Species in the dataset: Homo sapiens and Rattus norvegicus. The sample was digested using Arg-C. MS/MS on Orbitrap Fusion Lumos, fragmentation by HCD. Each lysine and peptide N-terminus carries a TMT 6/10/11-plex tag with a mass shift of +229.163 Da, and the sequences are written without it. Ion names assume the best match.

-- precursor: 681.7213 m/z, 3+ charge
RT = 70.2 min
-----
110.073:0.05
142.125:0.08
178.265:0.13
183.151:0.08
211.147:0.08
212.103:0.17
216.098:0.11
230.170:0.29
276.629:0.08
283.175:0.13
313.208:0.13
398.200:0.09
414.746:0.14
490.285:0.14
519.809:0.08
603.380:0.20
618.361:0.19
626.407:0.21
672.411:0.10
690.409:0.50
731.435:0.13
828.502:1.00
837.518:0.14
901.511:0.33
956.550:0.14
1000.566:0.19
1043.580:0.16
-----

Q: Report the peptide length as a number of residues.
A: 18 residues.

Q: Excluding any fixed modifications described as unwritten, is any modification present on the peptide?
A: Yes, the peptide carries oxidation on M1.

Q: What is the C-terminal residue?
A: Arginine [R].

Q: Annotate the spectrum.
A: y6 618.361 | y7 +L 731.435 | y8 +P 828.502 | y8(2+) 414.746 | y9 +Q 956.550 | y10 +S 1043.580 | b2 +M[Oxidation]L 490.285 | b3 +L 603.380 | b4 +S 690.409 | b7 +PGG 901.511 | b8 +V 1000.566 | b4-CH4SO 626.407 | int. PGG 212.103 | int. SQ 216.098 | int. PGGVS 398.200 | tag ion 230.170

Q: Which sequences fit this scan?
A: M[Oxidation]LLSPGGVSQPLTASLAR (prob. 99%)

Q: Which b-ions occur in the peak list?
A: b2, b3, b4, b7 and b8.

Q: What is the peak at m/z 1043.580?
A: m/z 1043.580 is identified as y10, representing the last 10 residues (SQPLTASLAR), charge 1+.

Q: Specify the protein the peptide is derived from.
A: Coiled-coil domain-containing protein 137 (CCDC137, Q6PK04, Homo sapiens), residues 230 to 247.

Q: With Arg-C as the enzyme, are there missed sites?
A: No.